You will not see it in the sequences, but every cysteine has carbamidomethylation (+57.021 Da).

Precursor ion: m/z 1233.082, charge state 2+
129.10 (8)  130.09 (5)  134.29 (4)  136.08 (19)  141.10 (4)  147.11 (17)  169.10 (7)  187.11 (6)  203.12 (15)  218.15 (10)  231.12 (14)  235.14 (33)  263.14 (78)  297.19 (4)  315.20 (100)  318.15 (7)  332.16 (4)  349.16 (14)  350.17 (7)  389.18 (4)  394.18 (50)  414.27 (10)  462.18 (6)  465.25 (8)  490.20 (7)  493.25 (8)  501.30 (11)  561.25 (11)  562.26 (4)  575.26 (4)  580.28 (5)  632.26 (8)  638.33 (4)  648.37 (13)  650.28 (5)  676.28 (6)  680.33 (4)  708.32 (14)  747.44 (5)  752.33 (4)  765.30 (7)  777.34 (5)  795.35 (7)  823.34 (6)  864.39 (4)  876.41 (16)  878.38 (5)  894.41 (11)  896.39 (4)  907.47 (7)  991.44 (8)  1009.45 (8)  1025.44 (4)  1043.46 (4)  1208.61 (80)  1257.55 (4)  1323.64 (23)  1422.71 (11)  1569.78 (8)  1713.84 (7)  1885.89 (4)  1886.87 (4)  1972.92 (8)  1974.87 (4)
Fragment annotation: 129.10 = y1-H2O; 130.09 = y1-NH3; 136.08 = imm Y; 141.10 = int PA-CO; 147.11 = y1; 169.10 = int PA; 187.11 = int VS; 203.12 = int VM-CO; 218.15 = y2; 231.12 = int VM; 235.14 = a2; 263.14 = b2; 297.19 = y3-H2O; 315.20 = y3; 318.15 = int MVS; 394.18 = b3; 414.27 = y4; 462.18 = int PGFC; 465.25 = a4; 493.25 = b4; 501.30 = y5; 561.25 = int PGFCV; 580.28 = b5; 648.37 = y6; 708.32 = int PGFCVF; 747.44 = y7; 752.33 = b7; 907.47 = y8; 1025.44 = b10-H2O; 1043.46 = b10; 1208.61 = y11; 1257.55 = b12; 1323.64 = y12; 1422.71 = y13; 1569.78 = y14; 1713.84 = y16; 1885.89 = y18; 1972.92 = y19
Candidates, best first: {"YVMVSGDGSFVDPGFCVFSVPAK": "high, 99%"}
Modified residues: only the fixed ones | Monoisotopic mass: 2464.1443 Da | Explained intensity: 79% | Species: Bos taurus | Measured neutral mass: 2464.149 Da

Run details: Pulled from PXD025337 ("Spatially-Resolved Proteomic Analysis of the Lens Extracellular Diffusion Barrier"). In terms of species, the sample is from Bos taurus. Experimental condition: material: lens cortex (laser capture microdissected). Cleaved with trypsin. MS instrument: Q Exactive Plus | fragmentation: HCD.